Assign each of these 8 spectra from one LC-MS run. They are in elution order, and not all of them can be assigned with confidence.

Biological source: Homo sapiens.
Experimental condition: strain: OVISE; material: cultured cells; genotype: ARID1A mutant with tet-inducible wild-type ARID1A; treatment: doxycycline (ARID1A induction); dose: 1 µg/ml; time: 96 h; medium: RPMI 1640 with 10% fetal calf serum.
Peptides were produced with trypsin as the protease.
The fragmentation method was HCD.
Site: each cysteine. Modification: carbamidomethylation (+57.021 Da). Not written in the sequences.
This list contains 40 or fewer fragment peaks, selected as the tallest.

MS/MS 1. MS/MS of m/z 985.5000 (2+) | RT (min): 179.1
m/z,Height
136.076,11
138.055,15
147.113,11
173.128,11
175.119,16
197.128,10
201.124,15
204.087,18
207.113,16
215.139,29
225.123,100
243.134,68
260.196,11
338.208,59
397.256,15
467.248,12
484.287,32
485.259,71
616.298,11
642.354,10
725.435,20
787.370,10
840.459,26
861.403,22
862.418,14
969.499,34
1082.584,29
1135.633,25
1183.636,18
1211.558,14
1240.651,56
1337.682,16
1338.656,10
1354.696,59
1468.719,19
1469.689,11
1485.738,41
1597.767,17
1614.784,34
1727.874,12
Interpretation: [+42.0106]-ISIEMNGTLEDQLSHLK [confident]
Explained peaks: 147.113: y1, 173.128: int SI-CO, 201.124: int SI, 215.139: a2, 225.123: b2-H2O, 243.134: b2, 260.196: y2, 338.208: b3-H2O, 397.256: y3, 467.248: b4-H2O, 484.287: y4, 485.259: b4, 616.298: b5, 725.435: y6, 787.370: b7, 840.459: y7, 969.499: y8, 1082.584: y9, 1183.636: y10, 1240.651: y11, 1337.682: y12-NH3, 1354.696: y12, 1469.689: b13-NH3, 1485.738: y13, 1597.767: y14-NH3, 1614.784: y14, 1727.874: y15

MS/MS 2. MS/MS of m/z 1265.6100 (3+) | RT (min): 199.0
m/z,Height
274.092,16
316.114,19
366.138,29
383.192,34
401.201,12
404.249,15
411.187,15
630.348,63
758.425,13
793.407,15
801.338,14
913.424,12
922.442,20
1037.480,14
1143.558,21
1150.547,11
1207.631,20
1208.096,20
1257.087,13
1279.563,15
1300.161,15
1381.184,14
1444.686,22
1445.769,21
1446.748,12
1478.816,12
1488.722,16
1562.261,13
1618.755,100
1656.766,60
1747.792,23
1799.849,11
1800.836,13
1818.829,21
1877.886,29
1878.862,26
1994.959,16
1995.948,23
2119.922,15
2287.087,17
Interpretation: EEGIENFDVYAIKPGHPLQ[+0.9840]PDFFLDEYPEAVSK [fairly confident]
Explained peaks: 316.114: b3, 404.249: y4, 411.187: b4-H2O, 630.348: y6, 793.407: y7, 801.338: b7-H2O, 922.442: y8, 1037.480: y9, 1150.547: y10, 1208.096: y21 2+, 1300.161: y23 2+, 1444.686: y12, 1488.722: y26 2+, 1562.261: y27 2+, 1656.766: y14, 1799.849: b16, 1995.948: y17, 2287.087: y20

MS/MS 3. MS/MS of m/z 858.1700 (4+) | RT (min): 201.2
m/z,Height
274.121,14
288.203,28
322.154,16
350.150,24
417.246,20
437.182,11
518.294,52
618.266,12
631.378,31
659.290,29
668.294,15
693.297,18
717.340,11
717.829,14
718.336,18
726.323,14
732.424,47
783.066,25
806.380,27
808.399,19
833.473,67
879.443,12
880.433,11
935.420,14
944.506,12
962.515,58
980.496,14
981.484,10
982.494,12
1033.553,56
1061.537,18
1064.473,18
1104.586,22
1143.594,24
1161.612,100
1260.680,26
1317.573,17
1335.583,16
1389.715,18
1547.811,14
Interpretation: YWSQQIEESTTVVTTQSAEVGAAETTLTELR selected as M+1 [leaning] / YWSQQIEESTTVVTTQ[+0.9840]SAEVGAAETTLTELR [doubtful]
A deamidated peptide is hard to tell from a heavier isotope of the unmodified one.
Explained peaks for the first candidate: 274.121: int WS, 288.203: y2, 322.154: a2, 350.150: b2, 417.246: y3, 437.182: b3, 518.294: y4, 631.378: y5, 693.297: b5, 732.424: y6, 806.380: b6, 833.473: y7, 880.433: y17-NH3 2+, 935.420: b7, 944.506: y8-H2O, 962.515: y8, 980.496: y19-NH3 2+, 1033.553: y9, 1064.473: b8, 1104.586: y10, 1143.594: y11-H2O, 1161.612: y11, 1260.680: y12, 1335.583: b11-H2O, 1389.715: y13

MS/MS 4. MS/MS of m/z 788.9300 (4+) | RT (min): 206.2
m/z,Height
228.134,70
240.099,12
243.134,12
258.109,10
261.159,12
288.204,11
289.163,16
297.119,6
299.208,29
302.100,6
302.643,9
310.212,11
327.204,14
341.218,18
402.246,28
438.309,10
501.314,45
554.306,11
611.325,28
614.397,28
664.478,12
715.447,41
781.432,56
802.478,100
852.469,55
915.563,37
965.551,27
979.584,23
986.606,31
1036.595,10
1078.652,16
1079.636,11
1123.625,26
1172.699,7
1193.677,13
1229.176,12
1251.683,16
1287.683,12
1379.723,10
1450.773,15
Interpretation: VGAVLEQGQLQNTLHAQLQSALAGLGHEIR selected as M+1 [tentative] / VGAVLEQGQLQN[+0.9840]TLHAQLQSALAGLGHEIR [doubtful] / VGAVLEQGQLQ[+0.9840]NTLHAQLQSALAGLGHEIR [doubtful] / VGAVLEQGQ[+0.9840]LQNTLHAQLQSALAGLGHEIR [doubtful]
Explained peaks for the first candidate: 228.134: b3, 288.204: y2, 299.208: a4, 327.204: b4, 341.218: int GAVL, 554.306: y4, 611.325: y5, 781.432: y7, 852.469: y8, 965.551: y9, 1036.595: y10, 1123.625: b11, 1251.683: y12

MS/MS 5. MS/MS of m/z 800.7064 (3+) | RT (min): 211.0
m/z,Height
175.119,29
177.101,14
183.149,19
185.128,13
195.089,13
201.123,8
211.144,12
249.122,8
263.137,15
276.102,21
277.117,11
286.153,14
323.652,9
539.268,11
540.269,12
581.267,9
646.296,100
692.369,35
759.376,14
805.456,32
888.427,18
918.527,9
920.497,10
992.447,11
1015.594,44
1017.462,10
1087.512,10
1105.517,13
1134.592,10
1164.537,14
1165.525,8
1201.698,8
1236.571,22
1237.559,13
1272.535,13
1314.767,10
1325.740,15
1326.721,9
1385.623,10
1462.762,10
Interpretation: GFFSEISHSIMFEELPCVDR [fairly confident]
Explained peaks: 175.119: y1, 177.101: a2, 323.652: y5 2+, 646.296: y5, 759.376: y6, 888.427: y7, 992.447: b9, 1017.462: y8, 1087.512: b10-H2O, 1105.517: b10, 1164.537: y9, 1236.571: b11

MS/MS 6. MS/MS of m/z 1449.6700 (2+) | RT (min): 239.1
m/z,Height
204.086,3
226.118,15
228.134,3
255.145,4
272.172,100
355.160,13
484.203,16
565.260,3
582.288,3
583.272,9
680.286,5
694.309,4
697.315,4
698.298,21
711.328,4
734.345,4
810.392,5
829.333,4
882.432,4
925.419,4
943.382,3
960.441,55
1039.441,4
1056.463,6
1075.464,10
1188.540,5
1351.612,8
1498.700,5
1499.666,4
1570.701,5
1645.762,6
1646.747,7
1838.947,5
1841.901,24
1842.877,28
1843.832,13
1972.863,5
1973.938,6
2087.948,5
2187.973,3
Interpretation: LNPQEEVDMPVFFYIDPEFAEDPR selected as M+1 [fairly confident]
Explained peaks: 226.118: int PQ, 228.134: b2, 255.145: y2-NH3, 272.172: y2, 355.160: int PQE, 484.203: int PQEE, 565.260: b5-NH3, 582.288: b5, 583.272: int PQEEV, 694.309: b6-NH3, 698.298: int PQEEVD, 711.328: b6, 734.345: y6, 810.392: b7, 925.419: b8, 960.441: y8, 1039.441: b9-NH3, 1056.463: b9, 1075.464: y9, 1188.540: y10, 1351.612: y11, 1498.700: y12, 1645.762: y13, 1841.901: y15, 2087.948: y17

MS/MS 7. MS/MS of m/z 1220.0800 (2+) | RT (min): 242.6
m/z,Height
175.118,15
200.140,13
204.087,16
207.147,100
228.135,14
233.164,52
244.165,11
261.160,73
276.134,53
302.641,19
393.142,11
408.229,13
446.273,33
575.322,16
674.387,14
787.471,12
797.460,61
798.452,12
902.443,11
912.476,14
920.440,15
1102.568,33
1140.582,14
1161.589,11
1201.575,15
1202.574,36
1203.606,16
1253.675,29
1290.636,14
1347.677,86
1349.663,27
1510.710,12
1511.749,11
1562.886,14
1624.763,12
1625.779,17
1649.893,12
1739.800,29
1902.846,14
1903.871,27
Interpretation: FLFQYDNYGSTAEDIVEWLK selected as M+1 [fairly confident]
Explained peaks: 233.164: a2, 261.160: b2, 276.134: int FQ, 408.229: b3, 446.273: y3, 575.322: y4, 674.387: y5, 787.471: y6, 1102.568: y9, 1203.606: y10, 1290.636: y11, 1347.677: y12, 1510.710: y13, 1624.763: y14, 1625.779: y14 M+1, 1739.800: y15, 1902.846: y16

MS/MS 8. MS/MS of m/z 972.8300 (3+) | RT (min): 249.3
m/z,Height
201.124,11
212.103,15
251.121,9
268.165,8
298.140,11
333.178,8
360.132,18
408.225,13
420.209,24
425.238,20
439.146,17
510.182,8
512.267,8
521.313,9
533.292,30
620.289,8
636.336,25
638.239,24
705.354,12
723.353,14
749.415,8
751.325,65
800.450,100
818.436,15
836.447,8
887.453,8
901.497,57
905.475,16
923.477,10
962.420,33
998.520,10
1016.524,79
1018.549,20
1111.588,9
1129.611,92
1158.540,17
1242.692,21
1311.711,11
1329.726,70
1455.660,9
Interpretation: FMCAQLPNPVLDSISIIDTPGILSGEK selected as M+1 [fairly confident]
Explained peaks: 201.124: int SI, 212.103: int PN, 251.121: a2, 268.165: int PGI, 333.178: y3, 360.132: int CAQ, 408.225: int PNPV, 420.209: y4, 425.238: int PVLD, 439.146: b3, 510.182: b4, 512.267: int PVLDS, 533.292: y5, 636.336: int PNPVLD, 638.239: b5, 751.325: b6, 800.450: y8, 901.497: y9, 923.477: y26 3+, 962.420: b8, 998.520: y10-H2O, 1016.524: y10, 1111.588: y11-H2O, 1129.611: y11, 1158.540: b10, 1242.692: y12, 1311.711: y13-H2O, 1329.726: y13